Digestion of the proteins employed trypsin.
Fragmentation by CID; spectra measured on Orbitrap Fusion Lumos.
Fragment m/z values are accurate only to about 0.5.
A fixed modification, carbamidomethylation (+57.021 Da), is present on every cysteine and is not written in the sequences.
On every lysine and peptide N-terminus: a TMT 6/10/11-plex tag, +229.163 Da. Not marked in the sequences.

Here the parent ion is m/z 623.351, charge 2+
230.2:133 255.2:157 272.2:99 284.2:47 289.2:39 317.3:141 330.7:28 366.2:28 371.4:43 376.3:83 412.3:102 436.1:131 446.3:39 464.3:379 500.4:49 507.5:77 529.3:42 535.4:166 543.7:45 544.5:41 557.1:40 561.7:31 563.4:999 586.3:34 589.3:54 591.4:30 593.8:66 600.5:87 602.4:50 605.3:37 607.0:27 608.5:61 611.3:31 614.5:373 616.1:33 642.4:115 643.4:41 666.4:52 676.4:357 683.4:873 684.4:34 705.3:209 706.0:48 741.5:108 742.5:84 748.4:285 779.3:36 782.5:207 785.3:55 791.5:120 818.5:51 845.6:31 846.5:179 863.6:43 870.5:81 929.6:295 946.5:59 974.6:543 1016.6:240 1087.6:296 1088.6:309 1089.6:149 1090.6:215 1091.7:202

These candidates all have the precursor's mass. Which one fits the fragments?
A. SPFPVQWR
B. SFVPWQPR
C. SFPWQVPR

The answer is SFVPWQPR, option B.

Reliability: 99%
Assignments:
mz,ion
255.2,y2-NH3
272.2,y2
289.2,a1
317.3,b1
446.3,b2-H2O
464.3,b2
535.4,a3
563.4,b3
586.3,y4
614.5,precursor-H2O++
642.4,b4-H2O
643.4,b4-H2O isotope
666.4,y5-NH3
683.4,y5
684.4,y5 isotope
782.5,y6
818.5,a5
846.5,b5
929.6,y7
974.6,b6